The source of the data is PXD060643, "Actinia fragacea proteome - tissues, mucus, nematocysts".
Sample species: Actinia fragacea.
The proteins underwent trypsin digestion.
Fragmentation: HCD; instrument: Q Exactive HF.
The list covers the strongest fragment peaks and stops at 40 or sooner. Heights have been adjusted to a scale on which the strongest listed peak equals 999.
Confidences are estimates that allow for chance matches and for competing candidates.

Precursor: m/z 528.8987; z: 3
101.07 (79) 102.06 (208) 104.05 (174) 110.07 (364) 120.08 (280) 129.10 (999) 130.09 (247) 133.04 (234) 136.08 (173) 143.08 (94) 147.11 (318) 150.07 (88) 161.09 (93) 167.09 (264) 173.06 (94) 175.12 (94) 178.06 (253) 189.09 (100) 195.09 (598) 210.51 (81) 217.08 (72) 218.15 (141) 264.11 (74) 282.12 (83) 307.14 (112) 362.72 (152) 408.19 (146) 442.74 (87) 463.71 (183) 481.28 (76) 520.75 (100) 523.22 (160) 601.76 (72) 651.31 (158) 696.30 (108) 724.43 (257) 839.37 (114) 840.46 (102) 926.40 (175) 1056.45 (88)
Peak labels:
y1 147.11
y2 307.14
y3 408.19
y4 523.22
y5 651.31
y7 839.37
y8 926.40
y8 2+ 463.71
y10 2+ 601.76
b2 195.09
b3 282.12
y1-H2O 129.10
y1-NH3 130.09
b3-H2O 264.11
a2 167.09
internal ST-CO 161.09
internal ST 189.09
internal ES 217.08
imm(E) 102.06
imm(M) 104.05
imm(H) 110.07
imm(F) 120.08
imm(C(cam)) 133.04
Suggested sequence: GHSTFESGMKDTC[Carbamidomethyl]K
How sure: 99%
Alternative assignments: none
Mods: carbamidomethylation on C13
Calculated monoisotopic mass: 1583.6708 Da
Error: +2.2 ppm
Matched intensity: 72%
Cleavages seen: 10 of 13
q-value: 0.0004
Precursor neutral mass: 1583.674 Da